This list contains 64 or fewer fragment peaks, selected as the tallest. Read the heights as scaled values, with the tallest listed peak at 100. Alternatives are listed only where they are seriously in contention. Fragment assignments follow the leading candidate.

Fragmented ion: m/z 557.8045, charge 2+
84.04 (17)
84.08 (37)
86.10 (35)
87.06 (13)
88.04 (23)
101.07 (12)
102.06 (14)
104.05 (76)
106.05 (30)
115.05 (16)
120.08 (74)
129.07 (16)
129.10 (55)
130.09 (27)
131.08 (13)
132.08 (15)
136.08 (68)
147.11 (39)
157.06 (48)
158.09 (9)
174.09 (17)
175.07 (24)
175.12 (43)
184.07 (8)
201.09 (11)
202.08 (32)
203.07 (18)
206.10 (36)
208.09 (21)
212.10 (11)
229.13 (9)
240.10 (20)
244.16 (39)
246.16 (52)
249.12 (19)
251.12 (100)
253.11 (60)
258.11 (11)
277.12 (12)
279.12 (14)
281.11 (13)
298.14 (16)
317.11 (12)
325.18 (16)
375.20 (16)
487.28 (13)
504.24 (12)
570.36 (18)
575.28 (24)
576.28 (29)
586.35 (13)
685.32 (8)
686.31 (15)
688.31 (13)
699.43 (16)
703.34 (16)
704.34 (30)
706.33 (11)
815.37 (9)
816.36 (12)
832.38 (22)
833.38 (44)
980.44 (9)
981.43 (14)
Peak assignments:
147.11: y1+ +K
244.16: y2+ +P
487.28: y5+ +TAA
586.35: y6+ +V
699.43: y7+ +L
202.08: b2+ +NS
317.11: b3+ +D
129.10: y1-H2O+
130.09: y1-NH3+
184.07: b2-H2O+
87.06: a1+
174.09: a2+
84.08: imm(K-NH3)
86.10: imm(L/I)
88.04: imm(D)
Ranking:
* NSDVLVTAAPK [almost certain]
Formula: C48H83N13O17; Mass error: -7.7 ppm; Matched intensity: 24%; Cleavages seen: 7 of 10; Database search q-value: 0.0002; Source protein: GspL periplasmic domain-containing protein (NITMOv2_2113, A0A0K2GC50); Position in protein: 136-146; Neutral mass: 1113.594 Da; Order taken from the database: N1-S2, T7-A9

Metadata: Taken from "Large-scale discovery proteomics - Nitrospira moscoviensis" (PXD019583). Material from Nitrospira moscoviensis was analysed. Sample conditions: run type: fraction series; strain: M-1; genome: NZ_CP011801.1; material: cells; medium: NOB mineral salts medium with nitrite; setting: membrane bioreactor, steady state; extract: soluble protein fraction, high pH reversed-phase fractionated; fraction: high pH fraction 2. Digest: trypsin. The peptides were measured on Q Exactive.